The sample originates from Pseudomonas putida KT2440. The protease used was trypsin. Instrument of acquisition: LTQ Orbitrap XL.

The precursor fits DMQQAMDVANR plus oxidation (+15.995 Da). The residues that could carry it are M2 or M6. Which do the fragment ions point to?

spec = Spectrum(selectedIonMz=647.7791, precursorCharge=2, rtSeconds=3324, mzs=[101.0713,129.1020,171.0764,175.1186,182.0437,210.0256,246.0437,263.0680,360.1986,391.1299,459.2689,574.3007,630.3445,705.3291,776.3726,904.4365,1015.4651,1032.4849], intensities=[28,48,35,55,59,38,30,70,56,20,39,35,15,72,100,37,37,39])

The site is M2, and the peptide is written DM(+15.99)QQAMDVANR. A fit to b2 at 263.0680, y6 at 705.3291 and y7 at 776.3726 is obtained with M2 and not with M6.

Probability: 99%
Assigned peaks: 101.0713 Q immonium | 175.1186 y1 | 263.0680 b2 | 360.1986 y3 | 391.1299 b3 | 459.2689 y4 | 574.3007 y5 | 705.3291 y6 | 776.3726 y7 | 904.4365 y8 | 1015.4651 y9-NH3 | 1032.4849 y9